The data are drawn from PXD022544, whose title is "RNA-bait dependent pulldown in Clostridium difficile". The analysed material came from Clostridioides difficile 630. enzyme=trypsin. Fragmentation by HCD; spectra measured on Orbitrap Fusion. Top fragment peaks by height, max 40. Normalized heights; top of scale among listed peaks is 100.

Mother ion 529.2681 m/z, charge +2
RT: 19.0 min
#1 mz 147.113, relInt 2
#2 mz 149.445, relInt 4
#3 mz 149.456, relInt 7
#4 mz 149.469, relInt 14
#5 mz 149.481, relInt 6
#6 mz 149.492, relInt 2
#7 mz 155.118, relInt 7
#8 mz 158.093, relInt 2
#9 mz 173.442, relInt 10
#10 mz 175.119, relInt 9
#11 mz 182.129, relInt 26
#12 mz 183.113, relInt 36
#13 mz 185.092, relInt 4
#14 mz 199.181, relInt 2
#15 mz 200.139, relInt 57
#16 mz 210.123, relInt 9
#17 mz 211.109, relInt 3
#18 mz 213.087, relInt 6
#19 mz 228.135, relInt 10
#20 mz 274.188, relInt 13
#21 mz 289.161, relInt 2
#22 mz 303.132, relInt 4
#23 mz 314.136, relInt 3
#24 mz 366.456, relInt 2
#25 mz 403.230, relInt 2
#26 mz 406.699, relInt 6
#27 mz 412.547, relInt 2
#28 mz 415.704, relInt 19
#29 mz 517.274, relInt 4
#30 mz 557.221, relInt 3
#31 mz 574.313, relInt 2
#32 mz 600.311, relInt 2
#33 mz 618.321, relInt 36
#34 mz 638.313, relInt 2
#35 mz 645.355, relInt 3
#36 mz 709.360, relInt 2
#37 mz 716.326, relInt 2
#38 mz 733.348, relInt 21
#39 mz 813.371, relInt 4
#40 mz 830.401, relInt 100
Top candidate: QVPDTNEVR (confidence 99%)
Calculated monoisotopic mass: 1056.5200 Da
Error: +1.6 ppm
Explained intensity: 70%
Backbone bonds with an ion: 7 of 8
Protein: Electron transfer flavoprotein small subunit (etfB1, Q188I4)
Location: 9-17
Neutral mass: 1056.522 Da
Stretches of unproven order: Q1-V2
What each peak is: y(7)+ 830.40; a(2)+ 200.14; y(5)+ 618.32; y(6)+ 733.35; y(7)++ 415.70; y(2)+ 274.19; b(2)+ 228.14; b(2)-H2O+ 210.12; y(1)+ 175.12; PD internal 213.09; y(7)-H2O++ 406.70; y(7)-NH3+ 813.37; PD-CO internal 185.09; y(4)+ 517.27; PDTNE internal 557.22; PDT internal 314.14; b(2)-NH3+ 211.11; y(3)+ 403.23; y(6)-NH3+ 716.33; y(5)-H2O+ 600.31; y(1)-NH3+ 158.09